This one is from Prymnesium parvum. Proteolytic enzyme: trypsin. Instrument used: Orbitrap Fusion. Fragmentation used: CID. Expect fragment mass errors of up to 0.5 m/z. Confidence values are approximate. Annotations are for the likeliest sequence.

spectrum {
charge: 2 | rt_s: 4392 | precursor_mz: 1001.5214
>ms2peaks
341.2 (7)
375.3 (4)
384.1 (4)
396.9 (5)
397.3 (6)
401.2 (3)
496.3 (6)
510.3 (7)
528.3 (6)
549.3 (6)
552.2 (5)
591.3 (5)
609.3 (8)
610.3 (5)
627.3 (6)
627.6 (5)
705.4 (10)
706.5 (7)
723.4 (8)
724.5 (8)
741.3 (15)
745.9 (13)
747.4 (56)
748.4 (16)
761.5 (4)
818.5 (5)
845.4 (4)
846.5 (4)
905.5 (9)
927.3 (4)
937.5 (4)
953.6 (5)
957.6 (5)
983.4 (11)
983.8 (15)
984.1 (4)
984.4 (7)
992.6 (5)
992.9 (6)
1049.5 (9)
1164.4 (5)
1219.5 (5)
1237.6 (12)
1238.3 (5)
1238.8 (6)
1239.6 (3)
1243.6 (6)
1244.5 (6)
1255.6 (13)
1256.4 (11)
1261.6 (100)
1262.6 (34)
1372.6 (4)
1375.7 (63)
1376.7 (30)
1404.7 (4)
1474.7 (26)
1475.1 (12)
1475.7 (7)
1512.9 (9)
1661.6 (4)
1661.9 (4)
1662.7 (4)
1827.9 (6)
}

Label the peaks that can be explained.
375.3 -> y3, 397.3 -> b4-18, 510.3 -> b5-18, 528.3 -> b5, 549.3 -> y5, 609.3 -> b6-18, 627.3 -> b6, 723.4 -> b7-18, 724.5 -> b7-17, 741.3 -> b7, 747.4 -> y7, 748.4 -> y7 iso1, 818.5 -> y8, 905.5 -> y9, 953.6 -> b9, 1049.5 -> y11, 1164.4 -> y12, 1237.6 -> b13-18, 1243.6 -> y13-18, 1244.5 -> y13-17, 1255.6 -> b13, 1256.4 -> b13 iso1, 1261.6 -> y13, 1262.6 -> y13 iso1, 1375.7 -> y14, 1376.7 -> y14 iso1, 1474.7 -> y15, 1512.9 -> a16, 1827.9 -> b19

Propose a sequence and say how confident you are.
IISTIVNPDGSSAPTSSSIR
Posterior probability: 99%
Could also be: -

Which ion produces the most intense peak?
The ion at m/z 1261.6 is y13, corresponding to the last 13 residues (PDGSSAPTSSSIR), charge 1+.

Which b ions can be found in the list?
b5, b6, b7, b9, b13 and b19.

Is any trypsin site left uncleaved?
Missed sites: 0.